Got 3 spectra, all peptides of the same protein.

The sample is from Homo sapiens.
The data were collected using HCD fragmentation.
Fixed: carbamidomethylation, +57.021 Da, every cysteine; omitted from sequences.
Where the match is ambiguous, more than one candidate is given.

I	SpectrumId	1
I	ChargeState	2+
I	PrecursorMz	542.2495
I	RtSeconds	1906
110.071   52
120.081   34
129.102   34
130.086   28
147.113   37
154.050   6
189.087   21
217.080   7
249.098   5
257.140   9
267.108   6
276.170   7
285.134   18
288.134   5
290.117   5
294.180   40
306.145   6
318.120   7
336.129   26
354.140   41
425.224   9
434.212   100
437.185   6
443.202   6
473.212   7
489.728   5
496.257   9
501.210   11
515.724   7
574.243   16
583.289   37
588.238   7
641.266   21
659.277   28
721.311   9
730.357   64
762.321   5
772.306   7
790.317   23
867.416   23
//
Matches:
1. SEHFSAMFK (99%)
Peak labels:
imm. H 110.07
imm. F 120.08
y(1)-H2O 129.10
y(1)-NH3 130.09
y(1) 147.11
a(2) 189.09
b(2) 217.08
EH-H2O internal 249.10
HF-CO internal 257.14
EH internal 267.11
y(2)-H2O 276.17
HF internal 285.13
FSA-H2O internal 288.13
SAM internal 290.12
y(2) 294.18
FSA internal 306.15
b(3)-H2O 336.13
b(3) 354.14
y(3) 425.22
y(7)^2 434.21
FSAM internal 437.19
HFSA internal 443.20
a(4) 473.21
y(8)-H2O^2 489.73
y(4) 496.26
b(4) 501.21
y(5) 583.29
b(5) 588.24
b(6)-H2O 641.27
b(6) 659.28
y(6) 730.36
a(7) 762.32
b(7)-H2O 772.31
b(7) 790.32
y(7) 867.42

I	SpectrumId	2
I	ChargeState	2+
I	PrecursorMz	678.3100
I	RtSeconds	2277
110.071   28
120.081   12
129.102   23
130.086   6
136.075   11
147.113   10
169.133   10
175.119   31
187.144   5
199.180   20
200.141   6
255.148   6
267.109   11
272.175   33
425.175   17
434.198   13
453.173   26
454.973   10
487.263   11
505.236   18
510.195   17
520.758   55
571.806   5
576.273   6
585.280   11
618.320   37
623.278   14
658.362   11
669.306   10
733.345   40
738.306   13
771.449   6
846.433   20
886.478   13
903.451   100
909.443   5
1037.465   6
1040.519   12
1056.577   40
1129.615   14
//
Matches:
1. GEEHGIDLAGSDR (99%)
Peak labels:
imm. H 110.07
y(1) 175.12
EH internal 267.11
a(4) 425.18
y(4) 434.20
b(4) 453.17
y(5) 505.24
b(5) 510.20
y(10)^2 520.76
y(11)-H2O^2 576.27
y(11)^2 585.28
y(6) 618.32
b(6) 623.28
precursor-H2O^2 669.31
y(7) 733.35
b(7) 738.31
y(8) 846.43
y(9) 903.45
y(10) 1040.52

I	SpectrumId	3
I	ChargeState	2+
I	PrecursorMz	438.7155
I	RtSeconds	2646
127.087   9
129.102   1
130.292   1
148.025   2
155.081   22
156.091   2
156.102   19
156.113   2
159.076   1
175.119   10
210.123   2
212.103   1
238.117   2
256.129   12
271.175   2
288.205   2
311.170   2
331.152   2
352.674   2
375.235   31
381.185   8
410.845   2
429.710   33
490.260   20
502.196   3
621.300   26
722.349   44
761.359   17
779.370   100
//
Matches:
1. PGTMDSIR (99%)
Peak labels:
a(2) 127.09
b(2) 155.08
GT internal 159.08
y(1) 175.12
b(3)-H2O 238.12
b(3) 256.13
y(2)-NH3 271.18
y(2) 288.21
y(6)-H2O^2 352.67
y(3) 375.24
y(7)-H2O^2 381.19
precursor-H2O^2 429.71
y(4) 490.26
b(5) 502.20
y(5) 621.30
y(6) 722.35
y(7)-H2O 761.36
y(7) 779.37

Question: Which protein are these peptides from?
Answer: Tubulin beta-1 chain (TUBB1, Q9H4B7).

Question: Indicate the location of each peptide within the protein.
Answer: GEEHGIDLAGSDR (25-37), PGTMDSIR (70-77), SEHFSAMFK (382-390).

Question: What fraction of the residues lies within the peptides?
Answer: 30 of the 451 residues, or 7%.